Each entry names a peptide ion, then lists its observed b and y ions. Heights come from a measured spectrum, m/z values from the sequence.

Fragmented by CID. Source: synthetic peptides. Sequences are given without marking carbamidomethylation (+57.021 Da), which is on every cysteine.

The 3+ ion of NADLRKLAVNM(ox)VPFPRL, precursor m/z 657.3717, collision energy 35
301.11  0.02 (b3)
315.19  0.04 (y5²⁺)
385.26  0.05 (y3)
406.24  0.02 (b7²⁺)
414.20  0.01 (b4)
441.76  0.02 (b8²⁺)
491.30  0.03 (b9²⁺)
495.27  0.01 (y8²⁺)
532.32  0.04 (y4)
544.80  0.01 (y9²⁺)
548.32  0.05 (b10²⁺)
570.30  0.04 (b5)
580.32  0.02 (y10²⁺)
621.83  0.05 (b11²⁺)
629.38  1.00 (y5)
636.86  0.94 (y11²⁺)
671.37  0.06 (b12²⁺)
698.39  0.02 (b6)
700.91  0.01 (y12²⁺)
719.90  0.01 (b13²⁺)
728.45  0.12 (y6)
778.96  0.02 (y13²⁺)
793.43  0.04 (b14²⁺)
811.48  0.06 (b7)
835.50  0.07 (y14²⁺)
875.48  0.04 (y7)
882.52  0.04 (b8)
893.01  0.06 (y15²⁺)
928.53  0.04 (y16²⁺)
981.58  0.06 (b9)
989.52  0.05 (y8)
1088.59  0.01 (y9)
1095.63  0.01 (b10)

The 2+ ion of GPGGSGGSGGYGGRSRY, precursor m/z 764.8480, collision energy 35
338.18  0.08 (y2)
425.21  0.10 (y3)
558.76  0.05 (y11²⁺)
587.27  0.10 (y12²⁺)
596.26  0.02 (b15²⁺)
630.79  0.05 (y13²⁺)
638.34  0.02 (y5)
659.30  0.15 (y14²⁺)
674.31  1.00 (b16²⁺)
687.81  0.27 (y15²⁺)
695.36  0.02 (y6)
736.34  0.08 (y16²⁺)
972.46  0.02 (y9)
1104.48  0.10 (b14)
1191.51  0.02 (b15)

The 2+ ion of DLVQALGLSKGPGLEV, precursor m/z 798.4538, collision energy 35
229.12  0.03 (b2)
247.13  0.02 (y2)
328.19  0.05 (b3)
360.21  0.01 (y3)
456.25  0.03 (b4)
513.30  0.02 (b10²⁺)
514.29  0.22 (y5)
527.28  0.17 (b5)
541.81  0.02 (b11²⁺)
570.83  0.03 (y12²⁺)
571.31  0.51 (y6)
618.85  0.08 (b13²⁺)
634.86  0.09 (y13²⁺)
640.37  0.45 (b6)
675.39  0.47 (b14²⁺)
684.40  0.05 (y14²⁺)
697.39  0.24 (b7)
699.40  0.55 (y7)
739.91  0.86 (b15²⁺)
786.44  0.69 (y8)
810.47  0.50 (b8)
897.50  0.53 (b9)
899.52  0.29 (y9)
956.54  1.00 (y10)
1025.60  0.36 (b10)
1069.63  0.23 (y11)
1082.62  0.29 (b11)
1140.66  0.12 (y12)
1236.69  0.06 (b13)
1268.72  0.04 (y13)
1349.78  0.26 (b14)

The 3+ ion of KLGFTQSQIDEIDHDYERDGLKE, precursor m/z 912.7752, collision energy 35
276.16  0.02 (y2)
446.28  0.13 (b4)
547.32  0.02 (b5)
561.29  0.04 (y5)
562.76  0.01 (y9²⁺)
624.32  0.02 (b11²⁺)
631.29  0.65 (y10²⁺)
675.38  0.04 (b6)
680.86  0.02 (b12²⁺)
688.81  0.07 (y11²⁺)
717.39  0.14 (y6)
738.37  0.02 (b13²⁺)
745.35  0.13 (y12²⁺)
762.41  0.04 (b7)
806.90  0.06 (b14²⁺)
809.87  0.27 (y13²⁺)
846.43  0.10 (y7)
864.42  0.95 (b15²⁺)
867.38  0.04 (y14²⁺)
890.47  0.05 (b8)
923.93  0.05 (y15²⁺)
945.95  0.02 (b16²⁺)
987.96  0.04 (y16²⁺)
1003.56  0.06 (b9)
1009.49  0.33 (y8)
1010.47  0.29 (b17²⁺)
1031.47  0.26 (y17²⁺)
1088.52  0.08 (b18²⁺)
1095.50  0.08 (y18²⁺)
1118.58  0.25 (b10)
1124.52  0.21 (y9)
1146.03  0.77 (b19²⁺)
1174.54  0.20 (b20²⁺)
1219.56  0.11 (y20²⁺)
1231.09  0.21 (b21²⁺)
1248.07  1.00 (y21²⁺)
1261.58  0.18 (y10)
1304.61  0.48 (y22²⁺)
1360.71  0.06 (b12)
1376.61  0.10 (y11)
1475.74  0.26 (b13)
1489.69  0.02 (y12)
1618.73  0.04 (y13)
1733.76  0.02 (y14)

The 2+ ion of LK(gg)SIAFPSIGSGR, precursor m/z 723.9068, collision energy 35
319.17  0.01 (y3)
356.23  0.21 (b2)
376.19  0.13 (y4)
436.26  0.02 (b7²⁺)
443.26  0.14 (b3)
446.24  0.01 (y9²⁺)
489.28  0.05 (y5)
502.78  0.04 (y10²⁺)
536.31  0.01 (b9²⁺)
546.30  0.02 (y11²⁺)
556.35  0.15 (b4)
564.82  0.01 (b10²⁺)
576.31  1.00 (y6)
608.34  0.01 (b11²⁺)
627.38  0.21 (b5)
636.85  0.03 (b12²⁺)
667.36  0.25 (y12²⁺)
673.36  0.95 (y7)
774.45  0.45 (b6)
820.43  0.52 (y8)
871.50  0.03 (b7)
891.47  0.55 (y9)
958.54  0.02 (b8)
1004.55  0.24 (y10)
1071.62  0.10 (b9)
1091.58  0.72 (y11)
1128.64  0.02 (b10)
1272.69  0.01 (b12)

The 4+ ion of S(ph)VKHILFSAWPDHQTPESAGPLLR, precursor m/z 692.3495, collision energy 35
249.67  0.05 (y4²⁺)
278.18  0.03 (y5²⁺)
288.20  0.03 (y2)
313.70  0.03 (y6²⁺)
357.22  0.05 (y7²⁺)
379.70  0.04 (b6²⁺)
395.17  0.02 (b3)
401.29  0.03 (y3)
417.21  0.02 (b10³⁺)
449.56  0.01 (b11³⁺)
453.24  0.06 (b7²⁺)
470.27  0.23 (y9²⁺)
474.24  0.09 (y13³⁺)
487.90  0.03 (b12³⁺)
496.75  0.07 (b8²⁺)
498.34  0.30 (y4)
506.60  0.06 (y14³⁺)
520.79  0.03 (y10²⁺)
532.23  0.13 (b4)
555.36  0.57 (y5)
568.62  0.11 (y15³⁺)
576.27  0.40 (b14³⁺)
584.82  0.03 (y11²⁺)
592.30  0.02 (y16³⁺)
609.96  0.18 (b15³⁺)
621.31  0.04 (y17³⁺)
625.31  0.55 (b10²⁺)
626.40  0.21 (y6)
642.31  0.04 (b16³⁺)
645.31  0.06 (b5)
653.35  0.10 (y12²⁺)
670.33  0.10 (y18³⁺)
673.84  0.12 (b11²⁺)
710.86  0.03 (y13²⁺)
713.43  0.21 (y7)
714.33  0.20 (b18³⁺)
731.35  0.02 (b12²⁺)
738.01  0.13 (b19³⁺)
745.72  0.01 (y20³⁺)
757.02  0.23 (b20³⁺)
758.40  0.14 (b6)
759.39  1.00 (y14²⁺)
789.37  0.06 (b21³⁺)
791.41  0.02 (y21³⁺)
799.88  0.03 (b13²⁺)
827.07  0.02 (b22³⁺)
834.11  0.03 (y22³⁺)
842.47  0.05 (y8)
852.43  0.20 (y15²⁺)
863.91  0.04 (b14²⁺)
864.76  0.08 (b23³⁺)
867.13  0.02 (y23³⁺)
887.95  0.09 (y16²⁺)
905.46  0.21 (b7)
914.43  0.37 (b15²⁺)
931.46  0.14 (y17²⁺)
939.53  0.12 (y9)
992.50  0.02 (b8)
1005.00  0.19 (y18²⁺)
1027.48  0.09 (b17²⁺)
1040.57  0.03 (y10)
1061.54  0.04 (y19²⁺)
1063.53  0.07 (b9)
1071.00  0.02 (b18²⁺)
1106.51  0.02 (b19²⁺)
1135.03  0.03 (b20²⁺)
1249.61  0.02 (b10)
1250.66  0.01 (y22²⁺)

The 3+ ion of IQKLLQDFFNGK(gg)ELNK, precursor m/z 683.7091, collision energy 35
242.15  0.20 (b2)
261.16  0.13 (y2)
370.24  0.06 (b3)
373.21  0.02 (y5²⁺)
374.24  0.12 (y3)
401.72  0.06 (y6²⁺)
420.25  0.06 (b7²⁺)
458.75  0.14 (y7²⁺)
483.33  0.18 (b4)
493.79  0.10 (b8²⁺)
503.28  0.24 (y4)
532.28  0.20 (y8²⁺)
567.32  0.09 (b9²⁺)
596.41  0.21 (b5)
605.81  0.33 (y9²⁺)
624.34  0.09 (b10²⁺)
652.85  0.06 (b11²⁺)
663.33  0.15 (y10²⁺)
724.47  0.11 (b6)
727.36  0.15 (y11²⁺)
745.42  0.18 (y5)
773.92  0.14 (b12²⁺)
783.90  0.20 (y12²⁺)
802.44  0.49 (y6)
838.44  0.17 (b13²⁺)
839.50  0.24 (b7)
840.44  0.61 (y13²⁺)
894.99  0.27 (b14²⁺)
904.49  1.00 (y14²⁺)
916.48  0.61 (y7)
952.01  0.22 (b15²⁺)
968.52  0.16 (y15²⁺)
986.57  0.16 (b8)
1063.55  0.23 (y8)
1133.64  0.11 (b9)
1210.62  0.03 (y9)
1247.68  0.03 (b10)
1325.65  0.03 (y10)

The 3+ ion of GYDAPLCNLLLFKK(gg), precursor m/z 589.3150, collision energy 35
221.09  0.11 (b2)
261.16  0.02 (y1)
325.21  0.02 (y4²⁺)
336.12  0.26 (b3)
381.75  0.02 (y5²⁺)
389.25  0.04 (y2)
407.16  0.17 (b4)
495.31  0.02 (y7²⁺)
536.32  0.18 (y3)
575.33  0.02 (y8²⁺)
631.87  0.02 (y9²⁺)
649.40  0.21 (y4)
680.39  0.78 (y10²⁺)
715.91  0.59 (y11²⁺)
762.49  0.08 (y5)
773.43  1.00 (y12²⁺)
777.32  0.01 (b7)
891.37  0.02 (b8)
1004.45  0.05 (b9)
1117.53  0.03 (b10)

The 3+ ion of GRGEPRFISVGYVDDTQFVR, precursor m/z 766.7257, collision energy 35
271.15  0.01 (b3)
327.18  0.04 (b6²⁺)
400.19  0.25 (b4)
421.26  0.02 (y3)
457.25  0.02 (b8²⁺)
500.77  0.02 (b9²⁺)
549.31  0.03 (y4)
550.30  0.03 (b10²⁺)
571.78  0.01 (y9²⁺)
578.81  0.04 (b11²⁺)
650.36  0.65 (y5)
653.35  0.02 (b6)
660.35  0.10 (b12²⁺)
693.34  0.01 (y12²⁺)
709.88  0.06 (b13²⁺)
749.88  0.05 (y13²⁺)
767.39  0.01 (b14²⁺)
824.91  0.85 (b15²⁺)
875.43  0.04 (b16²⁺)
880.42  0.17 (y7)
901.47  0.02 (y15²⁺)
939.46  0.15 (b17²⁺)
949.99  1.00 (y16²⁺)
979.48  0.10 (y8)
1000.53  0.03 (b9)
1012.99  0.11 (b18²⁺)
1014.51  0.03 (y17²⁺)
1043.02  0.10 (y18²⁺)
1062.53  0.12 (b19²⁺)
1142.55  0.04 (y9)
1199.57  0.10 (y10)
1298.64  0.02 (y11)
1385.67  0.03 (y12)
1645.82  0.01 (y14)

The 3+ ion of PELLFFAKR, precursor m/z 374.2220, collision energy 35
175.12  0.14 (y1)
187.63  0.05 (y3²⁺)
227.10  0.21 (b2)
261.16  0.20 (y4²⁺)
303.21  0.25 (y2)
334.70  0.27 (y5²⁺)
340.19  0.13 (b3)
374.25  0.01 (y3)
391.24  0.09 (y6²⁺)
447.78  1.00 (y7²⁺)
453.27  0.14 (b4)
473.77  0.03 (b8²⁺)
512.30  0.78 (y8²⁺)
521.32  0.30 (y4)
600.34  0.16 (b5)
668.39  0.09 (y5)
747.41  0.02 (b6)
781.47  0.03 (y6)

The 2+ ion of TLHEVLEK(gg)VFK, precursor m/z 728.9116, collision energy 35
294.18  0.04 (y2)
352.20  0.07 (b3)
393.25  0.03 (y3)
481.24  0.08 (b4)
488.79  0.02 (y7²⁺)
553.32  0.01 (y8²⁺)
580.31  0.11 (b5)
582.32  0.02 (b9²⁺)
621.85  1.00 (y9²⁺)
635.39  0.10 (y4)
655.86  0.03 (b10²⁺)
678.39  0.04 (y10²⁺)
693.39  0.09 (b6)
764.43  0.10 (y5)
822.44  0.07 (b7)
877.51  0.18 (y6)
976.58  0.18 (y7)
1064.57  0.03 (b8)
1105.63  0.17 (y8)
1163.64  0.06 (b9)
1242.68  0.03 (y9)
1310.71  0.06 (b10)

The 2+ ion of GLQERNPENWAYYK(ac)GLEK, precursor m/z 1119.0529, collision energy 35
389.24  0.06 (y3)
428.21  0.03 (b4)
446.26  0.48 (y4)
584.32  0.21 (b5)
600.31  0.02 (y9²⁺)
612.79  0.02 (b10²⁺)
616.37  0.48 (y5)
648.31  0.02 (b11²⁺)
698.36  0.49 (b6)
721.85  0.06 (y11²⁺)
729.84  0.03 (b12²⁺)
770.38  0.02 (y12²⁺)
779.43  0.69 (y6)
795.41  0.04 (b7)
811.37  0.05 (b13²⁺)
827.40  0.02 (y13²⁺)
896.43  0.28 (b14²⁺)
905.45  0.70 (y14²⁺)
924.45  0.78 (b8)
924.94  0.49 (b15²⁺)
942.49  0.71 (y7)
969.97  0.16 (y15²⁺)
981.48  0.17 (b16²⁺)
1013.53  0.54 (y8)
1034.00  0.17 (y16²⁺)
1038.50  0.62 (b9)
1046.00  0.14 (b17²⁺)
1090.54  0.03 (y17²⁺)
1199.61  0.27 (y9)
1224.58  0.59 (b10)
1295.61  0.90 (b11)
1313.65  0.36 (y10)
1442.70  0.11 (y11)
1458.68  1.00 (b12)
1539.75  0.45 (y12)
1621.74  0.56 (b13)
1653.79  0.14 (y13)
1791.84  0.59 (b14)
1809.89  0.04 (y14)
1848.87  0.09 (b15)
1938.93  0.02 (y15)
1961.95  0.17 (b16)